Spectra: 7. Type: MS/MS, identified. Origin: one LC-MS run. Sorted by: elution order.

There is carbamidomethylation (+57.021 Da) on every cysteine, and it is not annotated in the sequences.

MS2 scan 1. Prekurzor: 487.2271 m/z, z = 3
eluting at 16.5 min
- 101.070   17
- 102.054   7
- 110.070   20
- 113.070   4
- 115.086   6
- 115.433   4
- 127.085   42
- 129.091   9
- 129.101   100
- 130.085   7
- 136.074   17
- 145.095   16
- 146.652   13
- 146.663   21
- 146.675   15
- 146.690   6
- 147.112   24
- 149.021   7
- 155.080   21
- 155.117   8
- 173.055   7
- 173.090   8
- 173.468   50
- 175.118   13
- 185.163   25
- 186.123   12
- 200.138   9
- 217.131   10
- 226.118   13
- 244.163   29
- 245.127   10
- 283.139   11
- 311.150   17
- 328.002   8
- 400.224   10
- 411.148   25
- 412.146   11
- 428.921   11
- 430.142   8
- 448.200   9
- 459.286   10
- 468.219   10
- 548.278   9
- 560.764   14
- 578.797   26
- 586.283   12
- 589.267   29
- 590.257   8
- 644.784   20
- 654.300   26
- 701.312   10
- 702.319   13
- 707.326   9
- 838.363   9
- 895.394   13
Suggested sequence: GPQGPQGHDGEAGPR
Probability correct: 99%
Alternative assignments: none
Elemental formula: C59H90N22O22; Mass error: -0.4 ppm; Share of listed intensity explained: 32%; Observed mass: 1458.659 Da
Peaks accounted for:
- 101.070   17 (Imm-Q)
- 102.054   7 (Imm-E)
- 110.070   20 (Imm-H)
- 113.070   4 (n/a)
- 115.086   6 (n/a)
- 115.433   4 (n/a)
- 127.085   42 (a2)
- 129.091   9 (n/a)
- 129.101   100 (n/a)
- 130.085   7 (n/a)
- 136.074   17 (n/a)
- 145.095   16 (n/a)
- 146.652   13 (n/a)
- 146.663   21 (n/a)
- 146.675   15 (n/a)
- 146.690   6 (n/a)
- 147.112   24 (n/a)
- 149.021   7 (n/a)
- 155.080   21 (b2)
- 155.117   8 (n/a)
- 173.055   7 (n/a)
- 173.090   8 (n/a)
- 173.468   50 (n/a)
- 175.118   13 (y1)
- 185.163   25 (n/a)
- 186.123   12 (n/a)
- 200.138   9 (n/a)
- 217.131   10 (n/a)
- 226.118   13 (int. AGP)
- 244.163   29 (n/a)
- 245.127   10 (n/a)
- 283.139   11 (b3)
- 311.150   17 (n/a)
- 328.002   8 (n/a)
- 400.224   10 (y4)
- 411.148   25 (n/a)
- 412.146   11 (n/a)
- 428.921   11 (n/a)
- 430.142   8 (n/a)
- 448.200   9 (y9^2+)
- 459.286   10 (n/a)
- 468.219   10 (y14^3+)
- 548.278   9 (n/a)
- 560.764   14 (y11^2+)
- 578.797   26 (n/a)
- 586.283   12 (y6)
- 589.267   29 (y12^2+)
- 590.257   8 (n/a)
- 644.784   20 (y13-NH3^2+)
- 654.300   26 (n/a)
- 701.312   10 (y7)
- 702.319   13 (n/a)
- 707.326   9 (n/a)
- 838.363   9 (y8)
- 895.394   13 (y9)

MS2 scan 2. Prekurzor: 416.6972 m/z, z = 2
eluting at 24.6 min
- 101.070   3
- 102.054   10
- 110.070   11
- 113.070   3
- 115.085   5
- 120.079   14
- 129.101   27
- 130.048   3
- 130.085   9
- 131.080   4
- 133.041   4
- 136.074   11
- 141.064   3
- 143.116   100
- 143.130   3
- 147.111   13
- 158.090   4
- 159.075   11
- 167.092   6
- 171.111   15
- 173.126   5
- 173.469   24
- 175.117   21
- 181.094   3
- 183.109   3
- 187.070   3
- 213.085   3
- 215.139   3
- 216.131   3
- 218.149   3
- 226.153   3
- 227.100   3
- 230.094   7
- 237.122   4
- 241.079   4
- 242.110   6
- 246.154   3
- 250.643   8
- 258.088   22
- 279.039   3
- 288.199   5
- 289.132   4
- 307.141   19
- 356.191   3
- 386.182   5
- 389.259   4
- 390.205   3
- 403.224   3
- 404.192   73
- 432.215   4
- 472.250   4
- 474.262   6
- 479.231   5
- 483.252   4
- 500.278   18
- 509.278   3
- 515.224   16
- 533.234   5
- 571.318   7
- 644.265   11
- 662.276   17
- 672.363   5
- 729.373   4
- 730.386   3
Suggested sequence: GLEEPCK
Probability correct: 99%
Alternative assignments: none
Elemental formula: C34H57N9O13S; Mass error: +0.2 ppm; Share of listed intensity explained: 57%; Observed mass: 831.380 Da
Peaks accounted for:
- 101.070   3 (n/a)
- 102.054   10 (Imm-E)
- 110.070   11 (n/a)
- 113.070   3 (n/a)
- 115.085   5 (n/a)
- 120.079   14 (n/a)
- 129.101   27 (y1-H2O)
- 130.048   3 (n/a)
- 130.085   9 (y1-NH3)
- 131.080   4 (n/a)
- 133.041   4 (Imm-C(cam))
- 136.074   11 (n/a)
- 141.064   3 (n/a)
- 143.116   100 (a2)
- 143.130   3 (n/a)
- 147.111   13 (y1)
- 158.090   4 (n/a)
- 159.075   11 (n/a)
- 167.092   6 (n/a)
- 171.111   15 (b2)
- 173.126   5 (n/a)
- 173.469   24 (n/a)
- 175.117   21 (n/a)
- 181.094   3 (n/a)
- 183.109   3 (n/a)
- 187.070   3 (n/a)
- 213.085   3 (n/a)
- 215.139   3 (n/a)
- 216.131   3 (n/a)
- 218.149   3 (n/a)
- 226.153   3 (n/a)
- 227.100   3 (int. EP)
- 230.094   7 (int. PC-CO)
- 237.122   4 (n/a)
- 241.079   4 (n/a)
- 242.110   6 (n/a)
- 246.154   3 (n/a)
- 250.643   8 (n/a)
- 258.088   22 (int. PC)
- 279.039   3 (n/a)
- 288.199   5 (n/a)
- 289.132   4 (y2-H2O)
- 307.141   19 (y2)
- 356.191   3 (n/a)
- 386.182   5 (y3-H2O)
- 389.259   4 (n/a)
- 390.205   3 (n/a)
- 403.224   3 (n/a)
- 404.192   73 (y3)
- 432.215   4 (n/a)
- 472.250   4 (n/a)
- 474.262   6 (n/a)
- 479.231   5 (n/a)
- 483.252   4 (n/a)
- 500.278   18 (n/a)
- 509.278   3 (n/a)
- 515.224   16 (y4-H2O)
- 533.234   5 (y4)
- 571.318   7 (n/a)
- 644.265   11 (y5-H2O)
- 662.276   17 (y5)
- 672.363   5 (n/a)
- 729.373   4 (n/a)
- 730.386   3 (n/a)
Probably mixed in: TGTAPLDR [z=2] - b2 159.08, y1 175.12, y3 403.22, y4 500.28, y5 571.32, y6 672.36

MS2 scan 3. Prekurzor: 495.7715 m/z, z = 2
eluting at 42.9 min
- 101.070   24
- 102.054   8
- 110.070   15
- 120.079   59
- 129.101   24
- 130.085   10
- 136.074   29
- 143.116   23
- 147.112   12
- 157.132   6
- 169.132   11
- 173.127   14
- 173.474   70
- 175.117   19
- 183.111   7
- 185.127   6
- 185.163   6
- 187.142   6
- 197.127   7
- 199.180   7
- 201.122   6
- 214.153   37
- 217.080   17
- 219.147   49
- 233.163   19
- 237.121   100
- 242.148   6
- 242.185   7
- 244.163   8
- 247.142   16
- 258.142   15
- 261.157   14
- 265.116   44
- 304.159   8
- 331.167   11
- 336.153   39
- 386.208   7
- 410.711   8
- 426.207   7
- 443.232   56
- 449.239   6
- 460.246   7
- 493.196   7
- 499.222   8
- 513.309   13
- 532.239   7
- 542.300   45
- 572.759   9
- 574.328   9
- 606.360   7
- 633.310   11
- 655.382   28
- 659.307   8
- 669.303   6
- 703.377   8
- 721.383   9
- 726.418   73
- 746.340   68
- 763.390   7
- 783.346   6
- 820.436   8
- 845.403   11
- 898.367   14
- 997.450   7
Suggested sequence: TYALVGPNR
Probability correct: 99%
Alternative assignments: none
Elemental formula: C44H71N13O13; Mass error: -1.0 ppm; Share of listed intensity explained: 37%; Observed mass: 989.528 Da
Peaks accounted for:
- 101.070   24 (n/a)
- 102.054   8 (n/a)
- 110.070   15 (n/a)
- 120.079   59 (n/a)
- 129.101   24 (n/a)
- 130.085   10 (n/a)
- 136.074   29 (Imm-Y)
- 143.116   23 (n/a)
- 147.112   12 (n/a)
- 157.132   6 (n/a)
- 169.132   11 (n/a)
- 173.127   14 (n/a)
- 173.474   70 (n/a)
- 175.117   19 (y1)
- 183.111   7 (n/a)
- 185.127   6 (n/a)
- 185.163   6 (n/a)
- 187.142   6 (n/a)
- 197.127   7 (n/a)
- 199.180   7 (n/a)
- 201.122   6 (n/a)
- 214.153   37 (n/a)
- 217.080   17 (n/a)
- 219.147   49 (n/a)
- 233.163   19 (n/a)
- 237.121   100 (a2)
- 242.148   6 (n/a)
- 242.185   7 (n/a)
- 244.163   8 (n/a)
- 247.142   16 (n/a)
- 258.142   15 (n/a)
- 261.157   14 (n/a)
- 265.116   44 (b2)
- 304.159   8 (n/a)
- 331.167   11 (n/a)
- 336.153   39 (b3)
- 386.208   7 (y3)
- 410.711   8 (n/a)
- 426.207   7 (y4-NH3)
- 443.232   56 (y4)
- 449.239   6 (b4)
- 460.246   7 (n/a)
- 493.196   7 (n/a)
- 499.222   8 (n/a)
- 513.309   13 (n/a)
- 532.239   7 (n/a)
- 542.300   45 (y5)
- 572.759   9 (n/a)
- 574.328   9 (n/a)
- 606.360   7 (n/a)
- 633.310   11 (n/a)
- 655.382   28 (y6)
- 659.307   8 (n/a)
- 669.303   6 (n/a)
- 703.377   8 (n/a)
- 721.383   9 (n/a)
- 726.418   73 (y7)
- 746.340   68 (n/a)
- 763.390   7 (n/a)
- 783.346   6 (n/a)
- 820.436   8 (n/a)
- 845.403   11 (n/a)
- 898.367   14 (n/a)
- 997.450   7 (n/a)

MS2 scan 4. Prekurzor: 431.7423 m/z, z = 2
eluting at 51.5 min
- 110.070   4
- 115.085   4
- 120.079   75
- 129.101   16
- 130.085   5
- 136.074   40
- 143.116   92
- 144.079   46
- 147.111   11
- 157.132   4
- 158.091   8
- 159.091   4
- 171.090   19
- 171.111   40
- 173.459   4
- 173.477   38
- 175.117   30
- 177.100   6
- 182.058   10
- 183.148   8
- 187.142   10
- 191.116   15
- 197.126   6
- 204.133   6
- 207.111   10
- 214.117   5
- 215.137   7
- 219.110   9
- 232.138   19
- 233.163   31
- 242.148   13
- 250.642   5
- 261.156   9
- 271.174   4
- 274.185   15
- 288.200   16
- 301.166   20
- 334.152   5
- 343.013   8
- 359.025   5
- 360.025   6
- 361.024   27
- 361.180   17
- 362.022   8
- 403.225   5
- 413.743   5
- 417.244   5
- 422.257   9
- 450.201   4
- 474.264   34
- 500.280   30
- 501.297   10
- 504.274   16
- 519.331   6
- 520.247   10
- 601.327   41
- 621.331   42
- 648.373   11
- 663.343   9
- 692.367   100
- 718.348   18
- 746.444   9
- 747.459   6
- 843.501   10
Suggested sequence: AVAFLEGR
Probability correct: 99%
Alternative assignments: none
Elemental formula: C39H63N11O11; Mass error: -0.9 ppm; Share of listed intensity explained: 47%; Observed mass: 861.470 Da
Peaks accounted for:
- 110.070   4 (n/a)
- 115.085   4 (n/a)
- 120.079   75 (Imm-F)
- 129.101   16 (n/a)
- 130.085   5 (n/a)
- 136.074   40 (n/a)
- 143.116   92 (a2)
- 144.079   46 (n/a)
- 147.111   11 (n/a)
- 157.132   4 (n/a)
- 158.091   8 (y1-NH3)
- 159.091   4 (n/a)
- 171.090   19 (n/a)
- 171.111   40 (b2)
- 173.459   4 (n/a)
- 173.477   38 (n/a)
- 175.117   30 (y1)
- 177.100   6 (n/a)
- 182.058   10 (n/a)
- 183.148   8 (n/a)
- 187.142   10 (n/a)
- 191.116   15 (int. AF-CO)
- 197.126   6 (n/a)
- 204.133   6 (n/a)
- 207.111   10 (n/a)
- 214.117   5 (n/a)
- 215.137   7 (n/a)
- 219.110   9 (int. AF)
- 232.138   19 (y2)
- 233.163   31 (int. FL-CO)
- 242.148   13 (b3)
- 250.642   5 (n/a)
- 261.156   9 (int. FL)
- 271.174   4 (n/a)
- 274.185   15 (n/a)
- 288.200   16 (n/a)
- 301.166   20 (n/a)
- 334.152   5 (n/a)
- 343.013   8 (n/a)
- 359.025   5 (n/a)
- 360.025   6 (n/a)
- 361.024   27 (n/a)
- 361.180   17 (y3)
- 362.022   8 (n/a)
- 403.225   5 (n/a)
- 413.743   5 (n/a)
- 417.244   5 (n/a)
- 422.257   9 (n/a)
- 450.201   4 (n/a)
- 474.264   34 (y4)
- 500.280   30 (n/a)
- 501.297   10 (n/a)
- 504.274   16 (n/a)
- 519.331   6 (n/a)
- 520.247   10 (n/a)
- 601.327   41 (n/a)
- 621.331   42 (y5)
- 648.373   11 (n/a)
- 663.343   9 (n/a)
- 692.367   100 (y6)
- 718.348   18 (n/a)
- 746.444   9 (n/a)
- 747.459   6 (n/a)
- 843.501   10 (n/a)

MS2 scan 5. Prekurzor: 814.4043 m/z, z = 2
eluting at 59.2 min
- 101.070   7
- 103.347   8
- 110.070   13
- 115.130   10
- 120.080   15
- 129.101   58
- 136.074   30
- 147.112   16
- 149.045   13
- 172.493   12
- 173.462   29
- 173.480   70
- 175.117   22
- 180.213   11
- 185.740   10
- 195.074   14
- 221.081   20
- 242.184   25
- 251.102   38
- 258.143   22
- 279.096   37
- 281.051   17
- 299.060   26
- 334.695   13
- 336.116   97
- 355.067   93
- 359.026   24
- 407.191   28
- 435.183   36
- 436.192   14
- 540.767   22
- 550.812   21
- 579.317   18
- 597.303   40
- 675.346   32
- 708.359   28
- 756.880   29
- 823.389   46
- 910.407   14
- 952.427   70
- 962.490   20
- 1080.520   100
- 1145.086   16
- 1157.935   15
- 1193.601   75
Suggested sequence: DYGVLKEDEGIAYR
Probability correct: 99%
Alternative assignments: none
Elemental formula: C72H110N18O25; Mass error: +3.1 ppm; Share of listed intensity explained: 58%; Observed mass: 1626.794 Da
Peaks accounted for:
- 101.070   7 (n/a)
- 103.347   8 (n/a)
- 110.070   13 (n/a)
- 115.130   10 (n/a)
- 120.080   15 (n/a)
- 129.101   58 (n/a)
- 136.074   30 (Imm-Y)
- 147.112   16 (n/a)
- 149.045   13 (n/a)
- 172.493   12 (n/a)
- 173.462   29 (n/a)
- 173.480   70 (n/a)
- 175.117   22 (y1)
- 180.213   11 (n/a)
- 185.740   10 (n/a)
- 195.074   14 (n/a)
- 221.081   20 (n/a)
- 242.184   25 (int. LK)
- 251.102   38 (a2)
- 258.143   22 (int. KE)
- 279.096   37 (b2)
- 281.051   17 (n/a)
- 299.060   26 (n/a)
- 334.695   13 (n/a)
- 336.116   97 (b3)
- 355.067   93 (n/a)
- 359.026   24 (n/a)
- 407.191   28 (a4)
- 435.183   36 (b4)
- 436.192   14 (n/a)
- 540.767   22 (y9^2+)
- 550.812   21 (n/a)
- 579.317   18 (y5)
- 597.303   40 (y10^2+)
- 675.346   32 (y12^2+)
- 708.359   28 (y6)
- 756.880   29 (y13^2+)
- 823.389   46 (y7)
- 910.407   14 (n/a)
- 952.427   70 (y8)
- 962.490   20 (n/a)
- 1080.520   100 (y9)
- 1145.086   16 (n/a)
- 1157.935   15 (n/a)
- 1193.601   75 (y10)

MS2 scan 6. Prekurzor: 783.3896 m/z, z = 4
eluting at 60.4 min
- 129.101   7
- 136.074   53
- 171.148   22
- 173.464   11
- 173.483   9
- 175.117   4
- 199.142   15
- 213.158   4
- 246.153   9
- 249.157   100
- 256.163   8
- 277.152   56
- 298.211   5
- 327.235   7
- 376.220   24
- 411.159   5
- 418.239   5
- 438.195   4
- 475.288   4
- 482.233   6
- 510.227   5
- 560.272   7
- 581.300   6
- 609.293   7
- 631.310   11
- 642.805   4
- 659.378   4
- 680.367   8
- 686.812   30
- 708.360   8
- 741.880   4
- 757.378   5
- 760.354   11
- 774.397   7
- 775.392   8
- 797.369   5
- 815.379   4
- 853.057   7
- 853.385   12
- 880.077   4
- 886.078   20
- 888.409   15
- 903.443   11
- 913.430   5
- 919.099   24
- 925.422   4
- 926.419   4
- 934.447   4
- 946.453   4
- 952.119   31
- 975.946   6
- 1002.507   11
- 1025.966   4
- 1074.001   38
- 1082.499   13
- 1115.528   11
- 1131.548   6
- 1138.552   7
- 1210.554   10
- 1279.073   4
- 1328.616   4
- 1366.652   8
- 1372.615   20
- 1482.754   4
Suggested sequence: YIVVVTDGHPVTGYKEPCGGIQEAANEAR
Probability correct: 99%
Alternative assignments: none
Elemental formula: C136H212N38O45S; Mass error: +3.3 ppm; Share of listed intensity explained: 72%; Observed mass: 3129.529 Da
Peaks accounted for:
- 129.101   7 (n/a)
- 136.074   53 (Imm-Y)
- 171.148   22 (int. VV-CO)
- 173.464   11 (n/a)
- 173.483   9 (n/a)
- 175.117   4 (y1)
- 199.142   15 (int. VV)
- 213.158   4 (int. IV)
- 246.153   9 (y2)
- 249.157   100 (a2)
- 256.163   8 (n/a)
- 277.152   56 (b2)
- 298.211   5 (int. VVV)
- 327.235   7 (n/a)
- 376.220   24 (b3)
- 411.159   5 (int. TDGH)
- 418.239   5 (n/a)
- 438.195   4 (n/a)
- 475.288   4 (b4)
- 482.233   6 (n/a)
- 510.227   5 (n/a)
- 560.272   7 (y5)
- 581.300   6 (n/a)
- 609.293   7 (n/a)
- 631.310   11 (y6)
- 642.805   4 (n/a)
- 659.378   4 (n/a)
- 680.367   8 (n/a)
- 686.812   30 (y13^2+)
- 708.360   8 (n/a)
- 741.880   4 (n/a)
- 757.378   5 (n/a)
- 760.354   11 (y7)
- 774.397   7 (n/a)
- 775.392   8 (n/a)
- 797.369   5 (n/a)
- 815.379   4 (y15^2+)
- 853.057   7 (y24^3+)
- 853.385   12 (y24^3+ isotope)
- 880.077   4 (n/a)
- 886.078   20 (y25^3+)
- 888.409   15 (y8)
- 903.443   11 (n/a)
- 913.430   5 (n/a)
- 919.099   24 (y26^3+)
- 925.422   4 (y17^2+)
- 926.419   4 (n/a)
- 934.447   4 (n/a)
- 946.453   4 (n/a)
- 952.119   31 (y27^3+)
- 975.946   6 (y18^2+)
- 1002.507   11 (n/a)
- 1025.966   4 (n/a)
- 1074.001   38 (y20^2+)
- 1082.499   13 (n/a)
- 1115.528   11 (y11)
- 1131.548   6 (n/a)
- 1138.552   7 (n/a)
- 1210.554   10 (n/a)
- 1279.073   4 (y24^2+)
- 1328.616   4 (y25^2+)
- 1366.652   8 (n/a)
- 1372.615   20 (y13)
- 1482.754   4 (n/a)

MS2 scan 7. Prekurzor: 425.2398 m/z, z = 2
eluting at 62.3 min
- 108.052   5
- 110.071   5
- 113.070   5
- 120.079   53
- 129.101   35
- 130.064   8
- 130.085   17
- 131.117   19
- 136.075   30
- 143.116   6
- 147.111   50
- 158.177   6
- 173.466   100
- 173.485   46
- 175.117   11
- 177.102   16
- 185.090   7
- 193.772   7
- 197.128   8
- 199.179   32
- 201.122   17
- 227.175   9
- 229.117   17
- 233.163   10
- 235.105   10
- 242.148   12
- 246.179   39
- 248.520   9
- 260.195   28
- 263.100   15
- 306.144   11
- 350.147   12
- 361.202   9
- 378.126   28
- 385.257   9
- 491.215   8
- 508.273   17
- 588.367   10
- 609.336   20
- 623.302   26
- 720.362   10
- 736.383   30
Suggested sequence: ILDFDVK
Probability correct: 99%
Alternative assignments: none
Elemental formula: C40H64N8O12; Mass error: +0.8 ppm; Share of listed intensity explained: 42%; Observed mass: 848.465 Da
Peaks accounted for:
- 108.052   5 (n/a)
- 110.071   5 (n/a)
- 113.070   5 (n/a)
- 120.079   53 (Imm-F)
- 129.101   35 (y1-H2O)
- 130.064   8 (n/a)
- 130.085   17 (y1-NH3)
- 131.117   19 (n/a)
- 136.075   30 (n/a)
- 143.116   6 (n/a)
- 147.111   50 (y1)
- 158.177   6 (n/a)
- 173.466   100 (n/a)
- 173.485   46 (n/a)
- 175.117   11 (n/a)
- 177.102   16 (n/a)
- 185.090   7 (n/a)
- 193.772   7 (n/a)
- 197.128   8 (n/a)
- 199.179   32 (a2)
- 201.122   17 (n/a)
- 227.175   9 (b2)
- 229.117   17 (n/a)
- 233.163   10 (n/a)
- 235.105   10 (n/a)
- 242.148   12 (n/a)
- 246.179   39 (y2)
- 248.520   9 (n/a)
- 260.195   28 (n/a)
- 263.100   15 (n/a)
- 306.144   11 (n/a)
- 350.147   12 (n/a)
- 361.202   9 (y3)
- 378.126   28 (int. DFD)
- 385.257   9 (n/a)
- 491.215   8 (n/a)
- 508.273   17 (y4)
- 588.367   10 (n/a)
- 609.336   20 (n/a)
- 623.302   26 (y5)
- 720.362   10 (n/a)
- 736.383   30 (y6)

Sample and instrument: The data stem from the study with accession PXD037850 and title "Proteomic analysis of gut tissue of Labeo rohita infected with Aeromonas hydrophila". Biological source: Labeo rohita. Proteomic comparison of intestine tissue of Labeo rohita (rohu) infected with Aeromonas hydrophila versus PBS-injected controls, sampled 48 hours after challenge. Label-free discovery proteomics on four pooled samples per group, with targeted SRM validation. Sample details: material: intestine tissue; treatment: vehicle (PBS injection); time: 48 hours post infection. Proteins were proteolysed with trypsin. Spectra were acquired by HCD fragmentation; the instrument was Orbitrap Fusion.